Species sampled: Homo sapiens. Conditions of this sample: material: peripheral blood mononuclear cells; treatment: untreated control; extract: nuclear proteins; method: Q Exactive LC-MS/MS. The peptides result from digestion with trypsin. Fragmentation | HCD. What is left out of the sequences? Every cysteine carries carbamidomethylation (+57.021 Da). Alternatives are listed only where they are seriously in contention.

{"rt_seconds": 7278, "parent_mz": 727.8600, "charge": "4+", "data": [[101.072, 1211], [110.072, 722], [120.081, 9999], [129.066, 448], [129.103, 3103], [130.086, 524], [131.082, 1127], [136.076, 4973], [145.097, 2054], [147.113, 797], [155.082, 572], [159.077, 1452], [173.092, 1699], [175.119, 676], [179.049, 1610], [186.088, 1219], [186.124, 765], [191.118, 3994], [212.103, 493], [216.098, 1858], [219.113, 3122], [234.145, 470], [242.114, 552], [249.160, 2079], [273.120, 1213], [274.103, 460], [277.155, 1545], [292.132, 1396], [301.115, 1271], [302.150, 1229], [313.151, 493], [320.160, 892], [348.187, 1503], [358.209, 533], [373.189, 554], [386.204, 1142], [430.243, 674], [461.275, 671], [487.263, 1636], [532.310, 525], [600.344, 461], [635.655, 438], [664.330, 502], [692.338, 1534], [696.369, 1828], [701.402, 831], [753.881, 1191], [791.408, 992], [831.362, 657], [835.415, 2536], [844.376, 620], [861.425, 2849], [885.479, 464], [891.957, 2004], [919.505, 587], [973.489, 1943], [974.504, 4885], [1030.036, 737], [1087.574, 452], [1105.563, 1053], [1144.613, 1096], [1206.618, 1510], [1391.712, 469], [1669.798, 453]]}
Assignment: FATASADGQIYIYDGKTGEKVCALGGSK at M+1
Chance of being right: 90%
PTMs: only the fixed ones
Backbone bonds with an ion: 18 of 27
From protein: WD repeat-containing protein 1 (WDR1, O75083)
Organism: Homo sapiens
Measured neutral mass: 2907.411 Da (M+1 peak)
Residues the ladder does not order: F1-A2, A4-Q9, G15-K16, G18-E19
Ion assignments:
mz,ion
101.072,imm. Q
120.081,imm. F
129.103,y1-H2O
130.086,y1-NH3
131.082,internal-AS-CO
136.076,imm. Y
145.097,internal-AT-CO
147.113,y1
155.082,internal-AT-H2O
159.077,internal-AS
173.092,internal-AT
186.088,internal-GQ
186.124,internal-GK
191.118,a2
219.113,b2
234.145,y2
249.160,internal-IY-CO
274.103,internal-SAD
277.155,internal-IY
301.115,internal-DGQ
302.150,b3-H2O
320.160,b3
348.187,y4
373.189,b4-H2O
461.275,y5
532.310,y6
692.338,y7
696.369,y14^2+
753.881,y15^2+
791.408,y8
831.362,b9-H2O
835.415,y16^2+
891.957,y17^2+
919.505,y9
973.489,y18^2+
1030.036,y19^2+
1105.563,y11
1206.618,y12